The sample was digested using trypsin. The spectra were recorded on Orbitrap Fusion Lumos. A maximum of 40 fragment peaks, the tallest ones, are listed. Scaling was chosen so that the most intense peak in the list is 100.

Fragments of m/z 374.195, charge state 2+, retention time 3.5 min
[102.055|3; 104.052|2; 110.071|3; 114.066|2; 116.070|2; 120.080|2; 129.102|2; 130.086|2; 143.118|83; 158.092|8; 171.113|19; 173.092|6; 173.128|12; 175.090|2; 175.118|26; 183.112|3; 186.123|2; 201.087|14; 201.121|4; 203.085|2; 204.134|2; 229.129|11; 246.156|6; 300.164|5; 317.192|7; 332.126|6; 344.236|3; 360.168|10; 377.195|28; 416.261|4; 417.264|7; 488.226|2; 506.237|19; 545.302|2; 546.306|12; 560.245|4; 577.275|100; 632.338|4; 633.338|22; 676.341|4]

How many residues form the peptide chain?
The peptide is 7 residues long.

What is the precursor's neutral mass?
The calculation (m/z − 1.00728) × 2 returns 746.375 Da.

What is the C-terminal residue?
Arginine (R)

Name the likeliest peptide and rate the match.
1. AVAEMAR - 99%

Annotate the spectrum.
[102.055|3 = imm. E; 104.052|2 = imm. M; 110.071|3 = ?; 114.066|2 = ?; 116.070|2 = ?; 120.080|2 = ?; 129.102|2 = ?; 130.086|2 = ?; 143.118|83 = a2; 158.092|8 = y1-NH3; 171.113|19 = b2; 173.092|6 = int. AE-CO; 173.128|12 = ?; 175.090|2 = int. MA-CO; 175.118|26 = y1; 183.112|3 = ?; 186.123|2 = ?; 201.087|14 = int. AE; 201.121|4 = ?; 203.085|2 = int. MA; 204.134|2 = ?; 229.129|11 = y2-NH3; 246.156|6 = y2; 300.164|5 = ?; 317.192|7 = ?; 332.126|6 = int. AEM; 344.236|3 = ?; 360.168|10 = y3-NH3; 377.195|28 = y3; 416.261|4 = ?; 417.264|7 = ?; 488.226|2 = y4-H2O; 506.237|19 = y4; 545.302|2 = ?; 546.306|12 = ?; 560.245|4 = y5-NH3; 577.275|100 = y5; 632.338|4 = ?; 633.338|22 = ?; 676.341|4 = y6]

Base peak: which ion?
m/z 577.275: y5, the last 5 residues (AEMAR), charge 1+.